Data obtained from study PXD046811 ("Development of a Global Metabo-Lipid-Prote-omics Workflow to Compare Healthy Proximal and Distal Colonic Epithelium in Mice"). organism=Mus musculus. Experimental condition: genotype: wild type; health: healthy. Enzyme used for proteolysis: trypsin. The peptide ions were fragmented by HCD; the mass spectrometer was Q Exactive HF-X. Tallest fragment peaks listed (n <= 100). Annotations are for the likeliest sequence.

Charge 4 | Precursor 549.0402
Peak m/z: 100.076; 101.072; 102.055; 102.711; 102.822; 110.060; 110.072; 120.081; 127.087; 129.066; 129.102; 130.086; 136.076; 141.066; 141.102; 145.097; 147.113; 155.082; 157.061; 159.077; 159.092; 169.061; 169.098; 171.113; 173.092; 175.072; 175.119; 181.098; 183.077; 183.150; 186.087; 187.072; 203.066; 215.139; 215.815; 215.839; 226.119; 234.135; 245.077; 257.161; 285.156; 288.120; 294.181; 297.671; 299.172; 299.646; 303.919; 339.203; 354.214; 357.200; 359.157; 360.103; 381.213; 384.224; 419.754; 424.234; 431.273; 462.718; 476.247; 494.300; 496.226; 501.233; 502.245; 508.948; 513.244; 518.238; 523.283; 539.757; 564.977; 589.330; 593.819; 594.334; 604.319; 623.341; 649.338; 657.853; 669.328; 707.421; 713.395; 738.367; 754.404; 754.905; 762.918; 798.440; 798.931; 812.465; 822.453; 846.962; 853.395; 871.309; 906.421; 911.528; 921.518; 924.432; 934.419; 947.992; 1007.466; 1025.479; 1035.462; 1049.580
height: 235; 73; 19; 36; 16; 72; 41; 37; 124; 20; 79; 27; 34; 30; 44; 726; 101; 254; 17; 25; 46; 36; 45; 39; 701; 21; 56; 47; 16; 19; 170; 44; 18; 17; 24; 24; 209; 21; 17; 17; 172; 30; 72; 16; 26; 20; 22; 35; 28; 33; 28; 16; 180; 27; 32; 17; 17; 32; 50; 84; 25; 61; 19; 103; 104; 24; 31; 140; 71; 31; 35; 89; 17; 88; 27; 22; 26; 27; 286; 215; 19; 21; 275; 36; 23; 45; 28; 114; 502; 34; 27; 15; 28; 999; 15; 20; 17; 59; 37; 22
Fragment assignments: 762.918 = y12++, 846.962 = y14++, 508.948 = y12+++, 594.334 = y4, 101.072 = imm Q, 564.977 = y14+++, 501.233 = b5, 175.119 = y1, 110.072 = imm H, 171.113 = b2, 798.440 = y13++, 593.819 = y9++, 136.076 = imm Y, 354.214 = y5++, 921.518 = y7, 822.453 = y6, 649.338 = y10-NH3++, 707.421 = y5, 299.172 = b3, 669.328 = b7, 1049.580 = y8, 657.853 = y10++, 754.905 = y12-NH3++ isotope, 947.992 = y16++, 754.404 = y12-NH3++, 431.273 = y3, 297.671 = y4++
Call: LGQSDPAPLQHQVDIYQKR
Probability correct: 0.99
Also possible: n/a
Calculated mass: 2192.1338 Da | Mass error: -1.0 ppm | Intensity explained: 16% | Bonds covered: 14 of 18 | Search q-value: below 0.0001 | Precursor neutral mass: 2192.132 Da
Likely also present: ATADDELSFK (2+, m/z 548.76): 147.113 = y1, 173.092 = b2, 294.181 = y2, 359.157 = b4, 381.213 = y3, 494.300 = y4, 623.341 = y5, 738.367 = y6, 853.395 = y7, 924.432 = y8, 1025.479 = y9